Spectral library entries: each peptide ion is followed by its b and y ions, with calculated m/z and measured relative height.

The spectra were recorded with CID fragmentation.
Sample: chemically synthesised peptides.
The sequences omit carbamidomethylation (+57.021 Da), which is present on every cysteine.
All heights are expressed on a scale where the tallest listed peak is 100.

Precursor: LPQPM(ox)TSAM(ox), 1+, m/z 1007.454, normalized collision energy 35
m/z = 324.122; height = 1; ann = y3,
m/z = 339.203; height = 1; ann = b3,
m/z = 425.170; height = 3; ann = y4,
m/z = 436.255; height = 1; ann = b4,
m/z = 572.205; height = 2; ann = y5,
m/z = 583.291; height = 6; ann = b5,
m/z = 669.258; height = 100; ann = y6,
m/z = 684.339; height = 8; ann = b6,
m/z = 771.371; height = 10; ann = b7,
m/z = 797.317; height = 8; ann = y7,
m/z = 842.408; height = 30; ann = b8,
m/z = 894.370; height = 10; ann = y8

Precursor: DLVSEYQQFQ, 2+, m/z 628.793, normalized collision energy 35
m/z = 229.118; height = 18; ann = b2,
m/z = 294.145; height = 10; ann = y2,
m/z = 328.187; height = 35; ann = b3,
m/z = 415.219; height = 13; ann = b4,
m/z = 422.203; height = 17; ann = y3,
m/z = 544.261; height = 60; ann = b5,
m/z = 550.262; height = 34; ann = y4,
m/z = 707.325; height = 58; ann = b6,
m/z = 713.325; height = 46; ann = y5,
m/z = 835.383; height = 41; ann = b7,
m/z = 842.368; height = 13; ann = y6,
m/z = 929.400; height = 34; ann = y7,
m/z = 963.442; height = 48; ann = b8,
m/z = 1028.468; height = 8; ann = y8,
m/z = 1110.510; height = 100; ann = b9,
m/z = 1141.552; height = 9; ann = y9

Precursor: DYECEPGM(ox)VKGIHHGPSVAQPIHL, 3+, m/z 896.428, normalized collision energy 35
m/z = 269.161; height = 8; ann = y2,
m/z = 279.098; height = 4; ann = b2,
m/z = 304.182; height = 1; ann = y5++,
m/z = 382.245; height = 1; ann = y3,
m/z = 389.235; height = 1; ann = y7++,
m/z = 408.140; height = 5; ann = b3,
m/z = 479.298; height = 14; ann = y4,
m/z = 481.277; height = 2; ann = y9++,
m/z = 568.171; height = 3; ann = b4,
m/z = 578.317; height = 17; ann = y11++,
m/z = 607.356; height = 3; ann = y5,
m/z = 613.247; height = 1; ann = b10++,
m/z = 678.393; height = 5; ann = y6,
m/z = 697.213; height = 10; ann = b5,
m/z = 698.300; height = 6; ann = b12++,
m/z = 703.389; height = 2; ann = y13++,
m/z = 731.899; height = 8; ann = y14++,
m/z = 777.462; height = 5; ann = y7,
m/z = 794.266; height = 2; ann = b6,
m/z = 795.947; height = 5; ann = y15++,
m/z = 835.359; height = 18; ann = b14++,
m/z = 845.481; height = 4; ann = y16++,
m/z = 851.288; height = 3; ann = b7,
m/z = 863.869; height = 21; ann = b15++,
m/z = 864.494; height = 21; ann = y8,
m/z = 912.396; height = 1; ann = b16++,
m/z = 918.999; height = 2; ann = y17++,
m/z = 947.509; height = 6; ann = y18++,
m/z = 955.912; height = 4; ann = b17++,
m/z = 961.547; height = 14; ann = y9,
m/z = 996.036; height = 100; ann = y19++,
m/z = 998.323; height = 11; ann = b8,
m/z = 1005.446; height = 4; ann = b18++,
m/z = 1018.568; height = 24; ann = y10,
m/z = 1040.964; height = 3; ann = b19++,
m/z = 1060.557; height = 9; ann = y20++,
m/z = 1097.391; height = 6; ann = b9,
m/z = 1104.994; height = 41; ann = b20++,
m/z = 1140.572; height = 12; ann = y21++,
m/z = 1153.520; height = 8; ann = b21++,
m/z = 1155.627; height = 7; ann = y11,
m/z = 1205.094; height = 2; ann = y22++,
m/z = 1225.486; height = 1; ann = b10,
m/z = 1278.592; height = 1; ann = b23++,
m/z = 1282.508; height = 1; ann = b11,
m/z = 1286.625; height = 1; ann = y23++,
m/z = 1292.686; height = 2; ann = y12,
m/z = 1395.592; height = 4; ann = b12,
m/z = 1405.770; height = 1; ann = y13,
m/z = 1462.791; height = 1; ann = y14,
m/z = 1532.651; height = 5; ann = b13,
m/z = 1590.886; height = 1; ann = y15,
m/z = 1669.710; height = 1; ann = b14,
m/z = 1726.731; height = 1; ann = b15